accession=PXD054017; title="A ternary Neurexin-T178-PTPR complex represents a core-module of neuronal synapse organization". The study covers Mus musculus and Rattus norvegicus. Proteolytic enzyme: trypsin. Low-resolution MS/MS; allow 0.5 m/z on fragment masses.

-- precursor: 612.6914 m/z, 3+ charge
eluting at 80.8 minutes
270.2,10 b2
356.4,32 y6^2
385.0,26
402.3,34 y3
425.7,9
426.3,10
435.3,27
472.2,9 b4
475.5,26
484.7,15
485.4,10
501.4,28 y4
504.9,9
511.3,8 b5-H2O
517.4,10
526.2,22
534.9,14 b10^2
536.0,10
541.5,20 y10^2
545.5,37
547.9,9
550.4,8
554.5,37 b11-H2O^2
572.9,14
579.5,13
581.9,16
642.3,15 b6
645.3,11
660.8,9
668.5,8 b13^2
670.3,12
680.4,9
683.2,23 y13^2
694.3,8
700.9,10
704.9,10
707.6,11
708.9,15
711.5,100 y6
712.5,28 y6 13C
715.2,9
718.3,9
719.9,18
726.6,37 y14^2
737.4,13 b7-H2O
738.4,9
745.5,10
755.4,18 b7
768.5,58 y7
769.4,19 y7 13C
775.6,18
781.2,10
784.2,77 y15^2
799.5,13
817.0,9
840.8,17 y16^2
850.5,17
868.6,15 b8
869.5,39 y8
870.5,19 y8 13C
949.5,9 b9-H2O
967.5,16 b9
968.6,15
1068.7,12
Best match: (fo)-QLDSGLLLVTGPLVINR
Conf.: strong
Modified residues: formylation on the N-terminus
Monoisotopic mass: 1835.0516 Da
Precursor mass error: +0.4 ppm
Bond coverage: 12 of 16
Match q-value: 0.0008
Source protein: Large ribosomal subunit protein eL6 (Rpl6, P47911)
Location: 175-191
Residues the ladder does not order: G5-L6, P12-L13, I15-R17